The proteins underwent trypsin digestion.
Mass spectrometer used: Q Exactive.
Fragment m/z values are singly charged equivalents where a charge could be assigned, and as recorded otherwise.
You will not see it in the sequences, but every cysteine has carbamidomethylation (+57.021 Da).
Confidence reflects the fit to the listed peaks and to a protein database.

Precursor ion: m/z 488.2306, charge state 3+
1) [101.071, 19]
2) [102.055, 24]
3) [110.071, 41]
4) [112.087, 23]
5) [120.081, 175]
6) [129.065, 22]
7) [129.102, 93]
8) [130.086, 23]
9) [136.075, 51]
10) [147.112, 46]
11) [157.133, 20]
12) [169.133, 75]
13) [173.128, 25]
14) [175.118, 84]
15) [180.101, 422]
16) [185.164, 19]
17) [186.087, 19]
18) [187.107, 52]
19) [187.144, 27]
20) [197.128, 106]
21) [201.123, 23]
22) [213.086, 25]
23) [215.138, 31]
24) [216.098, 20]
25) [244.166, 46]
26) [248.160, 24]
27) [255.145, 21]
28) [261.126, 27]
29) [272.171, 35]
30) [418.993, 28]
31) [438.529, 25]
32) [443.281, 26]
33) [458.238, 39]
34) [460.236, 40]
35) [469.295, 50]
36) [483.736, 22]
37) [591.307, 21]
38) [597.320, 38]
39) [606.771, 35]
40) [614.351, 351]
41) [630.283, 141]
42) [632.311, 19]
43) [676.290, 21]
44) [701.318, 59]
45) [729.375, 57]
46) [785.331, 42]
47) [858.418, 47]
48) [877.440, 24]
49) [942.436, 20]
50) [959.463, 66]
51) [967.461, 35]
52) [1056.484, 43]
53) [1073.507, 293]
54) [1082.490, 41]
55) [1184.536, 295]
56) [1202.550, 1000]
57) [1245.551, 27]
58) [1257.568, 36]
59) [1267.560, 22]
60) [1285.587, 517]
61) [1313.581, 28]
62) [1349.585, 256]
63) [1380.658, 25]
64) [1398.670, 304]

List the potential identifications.
LM(+15.99)ENTEDWRPR
ID confidence: almost certain, 99%

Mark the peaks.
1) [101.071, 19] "n/a"
2) [102.055, 24] "immonium E"
3) [110.071, 41] "n/a"
4) [112.087, 23] "immonium R-NH3"
5) [120.081, 175] "n/a"
6) [129.065, 22] "n/a"
7) [129.102, 93] "n/a"
8) [130.086, 23] "n/a"
9) [136.075, 51] "n/a"
10) [147.112, 46] "n/a"
11) [157.133, 20] "n/a"
12) [169.133, 75] "n/a"
13) [173.128, 25] "n/a"
14) [175.118, 84] "y1"
15) [180.101, 422] "n/a"
16) [185.164, 19] "n/a"
17) [186.087, 19] "n/a"
18) [187.107, 52] "n/a"
19) [187.144, 27] "n/a"
20) [197.128, 106] "b2-CH4SO"
21) [201.123, 23] "n/a"
22) [213.086, 25] "n/a"
23) [215.138, 31] "n/a"
24) [216.098, 20] "internal NT"
25) [244.166, 46] "n/a"
26) [248.160, 24] "n/a"
27) [255.145, 21] "y2-NH3"
28) [261.126, 27] "b2"
29) [272.171, 35] "y2"
30) [418.993, 28] "n/a"
31) [438.529, 25] "n/a"
32) [443.281, 26] "n/a"
33) [458.238, 39] "n/a"
34) [460.236, 40] "n/a"
35) [469.295, 50] "n/a"
36) [483.736, 22] "n/a"
37) [591.307, 21] "n/a"
38) [597.320, 38] "y4-NH3"
39) [606.771, 35] "n/a"
40) [614.351, 351] "y4"
41) [630.283, 141] "n/a"
42) [632.311, 19] "n/a"
43) [676.290, 21] "n/a"
44) [701.318, 59] "n/a"
45) [729.375, 57] "y5"
46) [785.331, 42] "b7-CH4SO"
47) [858.418, 47] "y6"
48) [877.440, 24] "n/a"
49) [942.436, 20] "y7-NH3"
50) [959.463, 66] "y7"
51) [967.461, 35] "n/a"
52) [1056.484, 43] "y8-NH3"
53) [1073.507, 293] "y8"
54) [1082.490, 41] "n/a"
55) [1184.536, 295] "y9-H2O"
56) [1202.550, 1000] "y9"
57) [1245.551, 27] "n/a"
58) [1257.568, 36] "n/a"
59) [1267.560, 22] "n/a"
60) [1285.587, 517] "y10-CH4SO"
61) [1313.581, 28] "n/a"
62) [1349.585, 256] "y10"
63) [1380.658, 25] "n/a"
64) [1398.670, 304] "n/a"

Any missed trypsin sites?
There are none.